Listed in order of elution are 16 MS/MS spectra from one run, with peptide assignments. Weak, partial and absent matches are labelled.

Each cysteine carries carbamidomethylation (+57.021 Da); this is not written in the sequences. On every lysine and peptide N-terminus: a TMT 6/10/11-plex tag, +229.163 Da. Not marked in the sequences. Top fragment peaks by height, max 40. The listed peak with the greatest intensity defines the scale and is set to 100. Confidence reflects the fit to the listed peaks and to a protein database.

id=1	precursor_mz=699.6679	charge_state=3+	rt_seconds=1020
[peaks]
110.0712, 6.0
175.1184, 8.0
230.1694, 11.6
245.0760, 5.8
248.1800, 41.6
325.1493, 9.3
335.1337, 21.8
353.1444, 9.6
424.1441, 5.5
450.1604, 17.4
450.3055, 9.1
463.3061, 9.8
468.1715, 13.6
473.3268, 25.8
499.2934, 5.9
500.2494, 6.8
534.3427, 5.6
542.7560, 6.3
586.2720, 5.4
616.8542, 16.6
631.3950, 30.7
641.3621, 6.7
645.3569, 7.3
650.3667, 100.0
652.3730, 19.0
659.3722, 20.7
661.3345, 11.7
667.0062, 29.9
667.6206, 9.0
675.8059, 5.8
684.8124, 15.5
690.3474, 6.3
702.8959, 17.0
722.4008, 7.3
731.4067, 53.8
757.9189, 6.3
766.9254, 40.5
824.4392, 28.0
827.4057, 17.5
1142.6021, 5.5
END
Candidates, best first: {"DEELSSHGSQS(+79.97)PASK": "90%"}
Chemical formula: C78[13C]8H140N21[15N]2O35P
Mass error: -0.5 ppm
Explained intensity: 18%
Backbone bonds with an ion: 5 of 14
Taxon: Danio rerio
Peak annotations: 463.31 [y2], 534.34 [y3], 631.40 [y4], 542.76 [b8^2+], 586.27 [b9^2+], 684.81 [b11-H3PO4^2+], 667.01 [precursor-H3PO4^3+], 110.07 [imm H], 230.17 [tag ion]

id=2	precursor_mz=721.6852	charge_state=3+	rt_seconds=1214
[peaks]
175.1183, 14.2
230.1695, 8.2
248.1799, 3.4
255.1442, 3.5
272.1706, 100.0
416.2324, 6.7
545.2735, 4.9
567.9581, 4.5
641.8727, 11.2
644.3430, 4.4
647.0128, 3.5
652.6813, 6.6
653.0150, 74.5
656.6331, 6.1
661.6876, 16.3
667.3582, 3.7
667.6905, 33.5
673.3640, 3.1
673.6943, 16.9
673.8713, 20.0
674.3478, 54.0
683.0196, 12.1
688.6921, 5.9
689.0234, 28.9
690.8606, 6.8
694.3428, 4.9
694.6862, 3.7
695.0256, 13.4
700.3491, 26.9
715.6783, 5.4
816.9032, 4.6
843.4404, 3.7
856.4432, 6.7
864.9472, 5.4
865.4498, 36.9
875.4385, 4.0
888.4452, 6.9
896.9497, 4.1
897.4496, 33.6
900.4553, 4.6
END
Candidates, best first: {"ADEVTM(+15.99)GESSKTT(+79.97)PR": "65%", "ADEVTM(+15.99)GES(+79.97)SKTTPR": "10%", "ADEVTM(+15.99)GESS(+79.97)KTTPR": "10%", "none of these": "15%"}
Peak annotations (top candidate): 175.12 [y1], 272.17 [y2], 416.23 [b2], 545.27 [b3], 644.34 [b4], 255.14 [y2-NH3], 897.45 [b13-H3PO4^2+], 689.02 [precursor-H3PO4^3+], 700.35 [precursor-CH4SO^3+], 715.68 [precursor-H2O^3+], 230.17 [tag ion]

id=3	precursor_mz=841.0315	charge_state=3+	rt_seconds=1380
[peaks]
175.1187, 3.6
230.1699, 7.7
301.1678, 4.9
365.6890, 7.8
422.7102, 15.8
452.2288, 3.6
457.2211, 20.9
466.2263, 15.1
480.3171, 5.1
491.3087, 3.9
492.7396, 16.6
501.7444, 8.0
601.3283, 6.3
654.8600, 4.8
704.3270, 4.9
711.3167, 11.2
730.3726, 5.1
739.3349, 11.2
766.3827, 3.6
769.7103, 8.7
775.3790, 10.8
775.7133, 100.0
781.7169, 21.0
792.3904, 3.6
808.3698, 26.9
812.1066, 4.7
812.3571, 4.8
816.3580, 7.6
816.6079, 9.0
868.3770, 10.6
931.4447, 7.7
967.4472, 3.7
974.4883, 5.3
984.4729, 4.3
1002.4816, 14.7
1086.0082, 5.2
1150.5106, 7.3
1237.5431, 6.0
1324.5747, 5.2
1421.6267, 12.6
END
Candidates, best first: {"FSHENSAPSSGGS(+79.97)VEGSYAGER": "85%", "FSHENSAPSS(+79.97)GGSVEGSYAGER": "10%"}
Chemical formula: C99[13C]4H155N29[15N]O42P
Mass error: -1.2 ppm
Explained intensity: 54%
Backbone bonds with an ion: 9 of 21
Taxon: Danio rerio
Peak annotations (top candidate): 175.12 [y1], 739.33 [y7], 868.38 [y8], 967.45 [y9], 601.33 [b3], 301.17 [b3^2+], 730.37 [b4], 365.69 [b4^2+], 422.71 [b5^2+], 931.44 [b6], 466.23 [b6^2+], 1002.48 [b7], 501.74 [b7^2+], 1150.51 [y12-H3PO4], 1237.54 [y13-H3PO4], 1324.57 [y14-H3PO4], 1421.63 [y15-H3PO4], 711.32 [y15-H3PO4^2+], 457.22 [b6-H2O^2+], 984.47 [b7-H2O], 492.74 [b7-H2O^2+], 974.49 [a7], 808.37 [precursor-H3PO4^3+], 230.17 [tag ion]

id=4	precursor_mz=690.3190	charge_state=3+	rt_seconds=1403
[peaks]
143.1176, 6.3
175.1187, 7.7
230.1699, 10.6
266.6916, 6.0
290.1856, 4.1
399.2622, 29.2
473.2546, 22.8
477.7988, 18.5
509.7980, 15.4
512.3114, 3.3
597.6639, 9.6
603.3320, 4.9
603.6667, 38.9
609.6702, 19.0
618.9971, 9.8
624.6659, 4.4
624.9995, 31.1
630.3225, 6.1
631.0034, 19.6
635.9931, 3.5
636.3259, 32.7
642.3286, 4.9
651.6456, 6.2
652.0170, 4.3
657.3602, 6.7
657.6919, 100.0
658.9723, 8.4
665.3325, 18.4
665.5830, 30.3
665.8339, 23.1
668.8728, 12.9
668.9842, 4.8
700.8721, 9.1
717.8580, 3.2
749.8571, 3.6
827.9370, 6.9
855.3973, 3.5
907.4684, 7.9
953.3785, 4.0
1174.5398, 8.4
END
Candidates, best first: {"SSS(+79.97)PSES(+79.97)PLM(+15.99)EKR": "55%", "S(+79.97)SSPSES(+79.97)PLM(+15.99)EKR": "10%", "SSS(+79.97)PS(+79.97)ESPLM(+15.99)EKR": "10%", "SS(+79.97)SPSES(+79.97)PLM(+15.99)EKR": "10%", "none of these": "15%"}
Taxon: Danio rerio
Peak annotations (top candidate): 175.12 [y1], 266.69 [y2^2+], 509.80 [y6^2+], 749.86 [y10^2+], 477.80 [y6-CH4SO^2+], 700.87 [y10-H3PO4^2+], 717.86 [y10-CH4SO^2+], 473.25 [b3-H3PO4], 953.38 [b7-H3PO4], 668.98 [precursor-CH4SO^3+], 230.17 [tag ion]

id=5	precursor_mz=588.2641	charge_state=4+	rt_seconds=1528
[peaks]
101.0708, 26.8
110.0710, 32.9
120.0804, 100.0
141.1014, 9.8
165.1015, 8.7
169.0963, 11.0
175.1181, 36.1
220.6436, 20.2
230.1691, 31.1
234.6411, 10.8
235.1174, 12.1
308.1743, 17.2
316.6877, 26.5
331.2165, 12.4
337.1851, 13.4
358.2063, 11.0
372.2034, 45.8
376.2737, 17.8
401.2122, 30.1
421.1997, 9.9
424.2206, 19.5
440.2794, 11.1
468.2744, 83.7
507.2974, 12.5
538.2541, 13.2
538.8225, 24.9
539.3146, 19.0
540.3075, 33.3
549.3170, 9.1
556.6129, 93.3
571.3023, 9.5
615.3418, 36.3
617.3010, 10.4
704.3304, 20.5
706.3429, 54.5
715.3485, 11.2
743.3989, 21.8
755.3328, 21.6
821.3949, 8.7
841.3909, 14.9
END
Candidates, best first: {"THFQPAVS(+79.97)PHHSFS(+79.97)PER": "90%", "THFQPAVS(+79.97)PHHS(+79.97)FSPER": "5%"}
Chemical formula: C96[13C]4H147N28[15N]O33P2
Mass error: -1.0 ppm
Explained intensity: 67%
Backbone bonds with an ion: 7 of 16
Taxon: Danio rerio
Peak annotations (top candidate): 175.12 [y1], 401.21 [y3], 331.22 [b1], 468.27 [b2], 234.64 [b2^2+], 615.34 [b3], 308.17 [b3^2+], 743.40 [b4], 372.20 [b4^2+], 706.34 [b10^2+], 617.30 [y5-H3PO4], 704.33 [y6-H3PO4], 841.39 [y7-H3PO4], 421.20 [y7-H3PO4^2+], 538.25 [y9-H3PO4^2+], 755.33 [y13-H3PO4^2+], 440.28 [a2], 141.10 [internal-PA-CO], 169.10 [internal-PA], 235.12 [internal-PH], 101.07 [imm Q], 110.07 [imm H], 120.08 [imm F], 230.17 [tag ion]

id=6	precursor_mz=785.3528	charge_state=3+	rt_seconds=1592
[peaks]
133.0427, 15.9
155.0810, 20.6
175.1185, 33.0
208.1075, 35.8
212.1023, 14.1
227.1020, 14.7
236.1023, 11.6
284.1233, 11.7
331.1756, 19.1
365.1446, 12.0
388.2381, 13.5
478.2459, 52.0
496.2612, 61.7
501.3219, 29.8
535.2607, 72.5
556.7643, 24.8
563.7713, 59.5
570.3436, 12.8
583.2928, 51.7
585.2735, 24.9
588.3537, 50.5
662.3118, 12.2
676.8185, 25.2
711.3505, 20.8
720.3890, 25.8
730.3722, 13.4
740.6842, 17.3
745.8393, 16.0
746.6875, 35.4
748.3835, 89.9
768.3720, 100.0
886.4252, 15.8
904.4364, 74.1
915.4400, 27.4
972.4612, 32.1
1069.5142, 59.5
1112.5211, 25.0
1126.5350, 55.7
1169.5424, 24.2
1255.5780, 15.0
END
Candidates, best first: {"ASLSCSS(+79.97)PEGPGFGQSPSHR": "90%", "ASLSCS(+79.97)SPEGPGFGQSPSHR": "10%"}
Chemical formula: C92[13C]4H150N28[15N]O36PS
Mass error: +0.2 ppm
Explained intensity: 79%
Backbone bonds with an ion: 15 of 19
Taxon: Danio rerio
Peak annotations (top candidate): 175.12 [y1], 496.26 [y4], 583.29 [y5], 711.35 [y6], 768.37 [y7], 915.44 [y8], 972.46 [y9], 1069.51 [y10], 535.26 [y10^2+], 1126.54 [y11], 563.77 [y11^2+], 1255.58 [y12], 676.82 [y13^2+], 388.24 [b2], 501.32 [b3], 588.35 [b4], 748.38 [b5], 478.25 [y4-H2O], 570.34 [b4-H2O], 730.37 [b5-H2O], 904.44 [b7-H3PO4], 720.39 [a5], 155.08 [internal-GP], 212.10 [internal-GPG], 227.10 [internal-PE], 284.12 [internal-PEG], 133.04 [imm C(cam)]

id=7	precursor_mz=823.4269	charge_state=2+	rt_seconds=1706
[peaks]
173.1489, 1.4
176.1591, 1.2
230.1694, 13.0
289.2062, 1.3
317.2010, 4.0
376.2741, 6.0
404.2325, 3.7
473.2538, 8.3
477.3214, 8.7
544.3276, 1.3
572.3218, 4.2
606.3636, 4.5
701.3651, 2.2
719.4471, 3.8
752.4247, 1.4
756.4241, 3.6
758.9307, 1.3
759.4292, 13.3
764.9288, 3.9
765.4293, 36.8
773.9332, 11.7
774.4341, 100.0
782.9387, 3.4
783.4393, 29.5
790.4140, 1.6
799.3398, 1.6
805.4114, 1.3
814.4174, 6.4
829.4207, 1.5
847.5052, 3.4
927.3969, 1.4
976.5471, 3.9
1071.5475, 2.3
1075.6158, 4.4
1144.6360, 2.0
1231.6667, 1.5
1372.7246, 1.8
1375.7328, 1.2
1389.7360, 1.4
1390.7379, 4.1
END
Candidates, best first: {"SSS(+79.97)VEQLETK": "98%"}
Chemical formula: C61[13C]8H119N14[15N]2O27P
Mass error: +0.9 ppm
Explained intensity: 61%
Backbone bonds with an ion: 9 of 9
Taxon: Danio rerio
Peak annotations: 376.27 [y1], 477.32 [y2], 606.36 [y3], 719.45 [y4], 847.51 [y5], 976.55 [y6], 1075.62 [y7], 317.20 [b1], 404.23 [b2], 799.34 [b5], 927.40 [b6], 1144.64 [y8-H3PO4], 1231.67 [y9-H3PO4], 473.25 [b3-H3PO4], 572.32 [b4-H3PO4], 701.37 [b5-H3PO4], 829.42 [b6-H3PO4], 1071.55 [b8-H3PO4], 289.21 [a1], 774.43 [precursor-H3PO4^2+], 814.42 [precursor-H2O^2+], 230.17 [tag ion]

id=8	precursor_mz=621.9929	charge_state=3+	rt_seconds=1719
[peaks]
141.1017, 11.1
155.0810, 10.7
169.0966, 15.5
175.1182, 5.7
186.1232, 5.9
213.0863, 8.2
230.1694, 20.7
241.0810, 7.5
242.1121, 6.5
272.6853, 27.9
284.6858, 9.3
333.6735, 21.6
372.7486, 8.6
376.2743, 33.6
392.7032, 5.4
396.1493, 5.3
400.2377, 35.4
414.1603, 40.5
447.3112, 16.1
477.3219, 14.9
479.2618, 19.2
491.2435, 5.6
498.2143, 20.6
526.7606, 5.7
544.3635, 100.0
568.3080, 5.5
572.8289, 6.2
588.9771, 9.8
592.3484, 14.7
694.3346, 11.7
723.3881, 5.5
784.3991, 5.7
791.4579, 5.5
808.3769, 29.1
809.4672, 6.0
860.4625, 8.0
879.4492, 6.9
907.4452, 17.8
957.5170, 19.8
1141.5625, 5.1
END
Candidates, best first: {"ST(+79.97)PVNVPGSGDPAK": "70%", "S(+79.97)TPVNVPGSGDPAK": "30%"}
Taxon: Danio rerio
Peak annotations (top candidate): 376.27 [y1], 447.31 [y2], 544.36 [y3], 272.69 [y3^2+], 860.46 [y7], 957.52 [y8], 479.26 [y8^2+], 498.21 [b2], 694.33 [b4], 808.38 [b5], 907.45 [b6], 400.24 [b2-H3PO4], 809.47 [b6-H3PO4], 879.45 [a6], 141.10 [internal-PA-CO], 155.08 [internal-PG], 169.10 [internal-PA], 213.09 [internal-DP], 242.11 [internal-PGS], 414.16 [internal-PGSGD], 230.17 [tag ion]

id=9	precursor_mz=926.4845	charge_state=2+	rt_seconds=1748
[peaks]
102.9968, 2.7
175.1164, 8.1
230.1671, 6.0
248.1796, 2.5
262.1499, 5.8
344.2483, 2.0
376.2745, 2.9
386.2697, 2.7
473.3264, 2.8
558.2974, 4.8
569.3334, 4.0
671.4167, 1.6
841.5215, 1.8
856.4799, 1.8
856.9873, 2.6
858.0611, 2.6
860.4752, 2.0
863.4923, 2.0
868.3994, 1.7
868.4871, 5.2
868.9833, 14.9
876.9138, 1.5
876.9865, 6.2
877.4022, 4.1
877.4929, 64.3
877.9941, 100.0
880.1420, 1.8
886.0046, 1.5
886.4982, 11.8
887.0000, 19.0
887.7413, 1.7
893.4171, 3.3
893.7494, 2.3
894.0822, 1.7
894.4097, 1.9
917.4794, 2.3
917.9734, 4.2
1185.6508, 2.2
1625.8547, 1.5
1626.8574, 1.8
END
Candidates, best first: {"RNS(+79.97)QSEAVALQAIR": "85%", "none of these": "15%"}
Chemical formula: C71[13C]4H132N24[15N]O27P
Mass error: -1.2 ppm
Explained intensity: 63%
Backbone bonds with an ion: 5 of 13
Taxon: Danio rerio
Peak annotations: 175.12 [y1], 671.42 [y6], 841.52 [y8], 1185.65 [y11], 386.27 [b1], 569.33 [b3-H3PO4], 877.49 [precursor-H3PO4^2+], 917.48 [precursor-H2O^2+], 917.97 [precursor-NH3^2+], 230.17 [tag ion], 877.99 [precursor-H3PO4^2+ 13C]

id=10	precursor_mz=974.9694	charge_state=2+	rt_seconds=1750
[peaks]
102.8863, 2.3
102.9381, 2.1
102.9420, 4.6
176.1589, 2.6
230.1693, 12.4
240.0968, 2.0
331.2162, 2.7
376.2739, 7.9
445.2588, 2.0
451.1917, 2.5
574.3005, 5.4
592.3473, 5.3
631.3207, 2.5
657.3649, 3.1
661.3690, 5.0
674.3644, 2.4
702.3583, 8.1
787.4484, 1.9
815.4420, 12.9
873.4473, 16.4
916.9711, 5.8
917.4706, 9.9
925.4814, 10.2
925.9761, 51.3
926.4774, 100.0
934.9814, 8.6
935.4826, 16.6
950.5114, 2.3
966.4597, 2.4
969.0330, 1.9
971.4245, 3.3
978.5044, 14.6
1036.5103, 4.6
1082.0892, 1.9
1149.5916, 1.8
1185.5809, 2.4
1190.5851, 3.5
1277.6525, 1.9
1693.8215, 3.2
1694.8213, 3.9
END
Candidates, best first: {"TNEGALYPDS(+79.97)SEK": "98%"}
Chemical formula: C75[13C]8H132N17[15N]2O32P
Mass error: +0.5 ppm
Explained intensity: 76%
Backbone bonds with an ion: 10 of 12
Taxon: Danio rerio
Peak annotations: 376.27 [y1], 592.35 [y3], 971.42 [y6], 331.22 [b1], 445.26 [b2], 574.30 [b3], 631.32 [b4], 702.36 [b5], 815.44 [b6], 978.50 [b7], 1190.59 [b9], 661.37 [y4-H3PO4], 873.45 [y6-H3PO4], 1036.51 [y7-H3PO4], 1149.59 [y8-H3PO4], 1277.65 [y10-H3PO4], 674.36 [a5], 787.45 [a6], 950.51 [a7], 925.98 [precursor-H3PO4^2+], 966.46 [precursor-NH3^2+], 230.17 [tag ion], 926.48 [precursor-H3PO4^2+ 13C]

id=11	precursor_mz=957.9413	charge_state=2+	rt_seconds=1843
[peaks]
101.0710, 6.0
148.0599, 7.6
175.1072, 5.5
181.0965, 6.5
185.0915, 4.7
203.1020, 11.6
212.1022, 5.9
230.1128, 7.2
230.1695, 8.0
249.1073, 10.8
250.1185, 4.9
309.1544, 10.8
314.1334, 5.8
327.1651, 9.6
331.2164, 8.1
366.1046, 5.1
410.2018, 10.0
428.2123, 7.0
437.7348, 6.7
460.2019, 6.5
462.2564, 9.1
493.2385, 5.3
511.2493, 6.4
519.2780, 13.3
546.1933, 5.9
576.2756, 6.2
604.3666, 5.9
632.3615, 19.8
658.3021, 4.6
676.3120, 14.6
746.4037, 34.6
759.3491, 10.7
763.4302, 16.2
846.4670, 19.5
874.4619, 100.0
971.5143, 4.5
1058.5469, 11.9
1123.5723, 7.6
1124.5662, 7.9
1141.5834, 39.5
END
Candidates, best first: {"TMGLNQPST(+79.97)PTQTTE": "95%"}
Chemical formula: C73[13C]4H129N19[15N]O32PS
Mass error: +1.9 ppm
Explained intensity: 82%
Backbone bonds with an ion: 11 of 14
Taxon: Danio rerio
Peak annotations: 148.06 [y1], 249.11 [y2], 676.31 [y6], 331.22 [b1], 462.26 [b2], 519.28 [b3], 632.36 [b4], 746.40 [b5], 874.46 [b6], 971.51 [b7], 1058.55 [b8], 460.20 [y4-H2O], 658.30 [y6-H2O], 759.35 [y7-H3PO4], 1141.58 [b9-H3PO4], 604.37 [a4], 846.47 [a6], 175.11 [internal-TT-CO], 185.09 [internal-PS], 203.10 [internal-TT], 212.10 [internal-TQ-H2O], 230.11 [internal-TQ], 309.15 [internal-PTQ-H2O], 327.17 [internal-PTQ], 366.10 [internal-PST(+79.97)], 428.21 [internal-PTQT], 101.07 [imm Q], 230.17 [tag ion]

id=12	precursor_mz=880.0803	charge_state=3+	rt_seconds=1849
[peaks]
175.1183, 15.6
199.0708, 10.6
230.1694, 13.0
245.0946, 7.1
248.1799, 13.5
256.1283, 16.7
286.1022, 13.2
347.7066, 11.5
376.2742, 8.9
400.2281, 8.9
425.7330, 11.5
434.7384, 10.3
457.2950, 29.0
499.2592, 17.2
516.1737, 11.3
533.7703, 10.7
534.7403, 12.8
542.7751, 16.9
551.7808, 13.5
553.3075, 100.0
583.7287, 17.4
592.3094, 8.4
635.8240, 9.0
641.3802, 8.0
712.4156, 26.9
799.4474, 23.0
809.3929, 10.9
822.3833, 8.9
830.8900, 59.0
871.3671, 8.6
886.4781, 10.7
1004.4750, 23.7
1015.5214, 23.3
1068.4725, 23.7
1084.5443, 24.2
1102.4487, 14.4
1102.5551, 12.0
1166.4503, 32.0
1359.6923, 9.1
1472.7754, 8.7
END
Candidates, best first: {"VQPSASSESVSALPM(+15.99)SDS(+79.97)PPPSR": "85%", "VQPSASSESVSALPM(+15.99)S(+79.97)DSPPPSR": "10%"}
Chemical formula: C104[13C]4H178N28[15N]O43PS
Mass error: -0.2 ppm
Explained intensity: 60%
Backbone bonds with an ion: 11 of 22
Taxon: Danio rerio
Peak annotations (top candidate): 175.12 [y1], 553.31 [y5], 1166.45 [y10], 583.73 [y10^2+], 457.30 [b2], 641.38 [b4], 712.42 [b5], 799.45 [b6], 886.48 [b7], 1015.52 [b8], 1102.56 [b9], 1359.69 [b12], 1472.78 [b13], 1068.47 [y10-H3PO4], 1102.45 [y10-CH4SO], 534.74 [y10-H3PO4^2+], 1084.54 [b9-H2O], 245.09 [internal-PM(+15.99)], 256.13 [internal-PSA], 230.17 [tag ion]

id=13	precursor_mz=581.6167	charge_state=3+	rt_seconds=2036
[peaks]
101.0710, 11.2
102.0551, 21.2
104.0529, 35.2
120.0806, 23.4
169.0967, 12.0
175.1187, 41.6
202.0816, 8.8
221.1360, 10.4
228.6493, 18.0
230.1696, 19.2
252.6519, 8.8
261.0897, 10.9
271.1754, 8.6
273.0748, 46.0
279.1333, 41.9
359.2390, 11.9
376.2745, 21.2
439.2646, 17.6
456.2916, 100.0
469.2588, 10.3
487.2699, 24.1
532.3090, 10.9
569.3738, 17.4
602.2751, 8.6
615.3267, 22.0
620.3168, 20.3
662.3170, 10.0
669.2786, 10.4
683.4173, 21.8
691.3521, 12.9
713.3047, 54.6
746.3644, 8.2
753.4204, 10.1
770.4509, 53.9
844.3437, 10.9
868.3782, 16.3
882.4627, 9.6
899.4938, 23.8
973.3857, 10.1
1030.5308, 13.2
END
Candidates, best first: {"SS(+79.97)TQMESNLPAIR": "55%", "S(+79.97)STQMESNLPAIR": "30%", "SST(+79.97)QMESNLPAIR": "15%"}
Taxon: Danio rerio
Peak annotations (top candidate): 175.12 [y1], 359.24 [y3], 456.29 [y4], 228.65 [y4^2+], 569.37 [y5], 683.42 [y6], 770.45 [y7], 899.49 [y8], 1030.53 [y9], 713.30 [b4], 844.34 [b5], 973.39 [b6], 271.18 [y2-NH3], 439.26 [y4-NH3], 753.42 [y7-NH3], 882.46 [y8-NH3], 487.27 [b3-H3PO4], 615.33 [b4-H3PO4], 746.36 [b5-H3PO4], 169.10 [internal-PA], 202.08 [internal-SN], 261.09 [internal-ME], 101.07 [imm Q], 102.06 [imm E], 104.05 [imm M], 230.17 [tag ion]

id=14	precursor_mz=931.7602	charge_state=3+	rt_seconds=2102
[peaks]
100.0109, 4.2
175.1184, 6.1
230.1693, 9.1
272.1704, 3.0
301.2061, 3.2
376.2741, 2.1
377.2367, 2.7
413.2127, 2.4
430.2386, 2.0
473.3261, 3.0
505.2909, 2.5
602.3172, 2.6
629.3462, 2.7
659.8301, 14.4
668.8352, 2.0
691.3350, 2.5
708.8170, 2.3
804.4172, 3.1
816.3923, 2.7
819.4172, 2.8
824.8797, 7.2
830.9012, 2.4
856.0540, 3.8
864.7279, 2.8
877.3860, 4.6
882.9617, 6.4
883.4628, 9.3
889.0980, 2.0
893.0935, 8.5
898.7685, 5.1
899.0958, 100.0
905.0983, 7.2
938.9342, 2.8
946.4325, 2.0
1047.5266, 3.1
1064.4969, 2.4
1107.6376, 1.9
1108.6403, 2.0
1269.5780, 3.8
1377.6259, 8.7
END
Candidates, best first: {"FQS(+79.97)TGSLDRDPSEMELSSSPSAR": "45%", "FQSTGS(+79.97)LDRDPSEMELSSSPSAR": "35%", "FQST(+79.97)GSLDRDPSEMELSSSPSAR": "15%"}
Taxon: Danio rerio
Peak annotations (top candidate): 175.12 [y1], 430.24 [y4], 691.34 [y7], 804.42 [y8], 1064.50 [y10], 1377.63 [y13], 824.88 [y15^2+], 938.93 [y17^2+], 377.24 [b1], 505.29 [b2], 708.82 [b10^2+], 413.21 [y4-NH3], 819.42 [b6-H3PO4], 1047.53 [b8-H3PO4], 602.32 [b9-H3PO4^2+], 659.83 [b10-H3PO4^2+], 816.39 [b13-H3PO4^2+], 946.43 [b15-H3PO4^2+], 899.10 [precursor-H3PO4^3+], 230.17 [tag ion]

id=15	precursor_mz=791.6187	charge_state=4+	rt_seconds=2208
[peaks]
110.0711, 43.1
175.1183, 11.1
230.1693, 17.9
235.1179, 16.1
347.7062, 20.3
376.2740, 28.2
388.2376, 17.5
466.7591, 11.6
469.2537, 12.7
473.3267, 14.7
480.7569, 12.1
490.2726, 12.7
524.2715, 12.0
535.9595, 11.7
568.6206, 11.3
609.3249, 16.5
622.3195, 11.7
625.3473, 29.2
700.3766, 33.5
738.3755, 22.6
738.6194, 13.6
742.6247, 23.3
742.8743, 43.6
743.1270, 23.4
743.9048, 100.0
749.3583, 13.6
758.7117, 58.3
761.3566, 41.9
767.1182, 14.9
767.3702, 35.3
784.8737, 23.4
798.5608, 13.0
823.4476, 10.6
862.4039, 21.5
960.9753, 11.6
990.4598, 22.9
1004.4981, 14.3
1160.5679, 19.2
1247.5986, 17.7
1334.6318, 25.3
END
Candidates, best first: {"SAPAS(+79.97)PTHSGLLS(+79.97)PHSSGLQTPECLSR": "98%"}
Chemical formula: C124[13C]4H210N37[15N]O49P2S
Mass error: +1.5 ppm
Explained intensity: 49%
Backbone bonds with an ion: 9 of 26
Taxon: Danio rerio
Peak annotations: 175.12 [y1], 761.36 [y6], 862.40 [y7], 990.46 [y8], 1160.57 [y10], 1247.60 [y11], 1334.63 [y12], 784.87 [y14^2+], 388.24 [b2], 960.98 [y18-H3PO4^2+], 1004.50 [y19-H3PO4^2+], 625.35 [b5-H3PO4], 823.45 [b7-H3PO4], 480.76 [b8-H3PO4^2+], 524.27 [b9-H3PO4^2+], 609.32 [b11-H3PO4^2+], 749.36 [b13-H3PO4^2+], 767.12 [precursor-H3PO4^4+], 235.12 [internal-PH], 110.07 [imm H], 230.17 [tag ion], 767.37 [precursor-H3PO4^4+ 13C]

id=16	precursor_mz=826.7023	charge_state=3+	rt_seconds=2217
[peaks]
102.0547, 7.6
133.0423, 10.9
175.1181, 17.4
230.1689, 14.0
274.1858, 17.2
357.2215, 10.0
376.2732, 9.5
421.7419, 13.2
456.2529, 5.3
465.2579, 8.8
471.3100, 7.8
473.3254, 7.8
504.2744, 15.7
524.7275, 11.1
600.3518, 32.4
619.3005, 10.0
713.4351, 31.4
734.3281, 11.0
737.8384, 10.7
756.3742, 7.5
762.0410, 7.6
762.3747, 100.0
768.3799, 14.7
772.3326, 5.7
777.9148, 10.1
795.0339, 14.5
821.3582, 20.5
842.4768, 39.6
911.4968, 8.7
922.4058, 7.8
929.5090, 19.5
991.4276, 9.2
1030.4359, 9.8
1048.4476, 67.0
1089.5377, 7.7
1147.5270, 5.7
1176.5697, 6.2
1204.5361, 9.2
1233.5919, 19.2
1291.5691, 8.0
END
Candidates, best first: {"LQELESCSGVGS(+79.97)TSDDTEVR": "95%"}
Chemical formula: C93[13C]4H162N26[15N]O44PS
Mass error: +0.8 ppm
Explained intensity: 63%
Backbone bonds with an ion: 15 of 19
Taxon: Danio rerio
Peak annotations: 175.12 [y1], 274.19 [y2], 504.27 [y4], 619.30 [y5], 734.33 [y6], 821.36 [y7], 922.41 [y8], 471.31 [b2], 600.35 [b3], 713.44 [b4], 842.48 [b5], 929.51 [b6], 1089.54 [b7], 1176.57 [b8], 1233.59 [b9], 991.43 [y9-H3PO4], 1048.45 [y10-H3PO4], 524.73 [y10-H3PO4^2+], 1204.54 [y12-H3PO4], 1291.57 [y13-H3PO4], 911.50 [b6-H2O], 102.05 [imm E], 133.04 [imm C(cam)], 230.17 [tag ion]

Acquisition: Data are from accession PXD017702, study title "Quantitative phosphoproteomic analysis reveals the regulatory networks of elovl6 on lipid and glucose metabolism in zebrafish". The sample was sourced from Danio rerio. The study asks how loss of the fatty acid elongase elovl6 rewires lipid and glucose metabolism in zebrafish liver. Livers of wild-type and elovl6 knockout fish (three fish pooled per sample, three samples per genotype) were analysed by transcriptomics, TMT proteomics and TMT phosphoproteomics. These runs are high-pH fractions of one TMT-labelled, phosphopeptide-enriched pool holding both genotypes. The peptides result from digestion with trypsin. Mass spectrometer Q Exactive Plus, fragmentation HCD.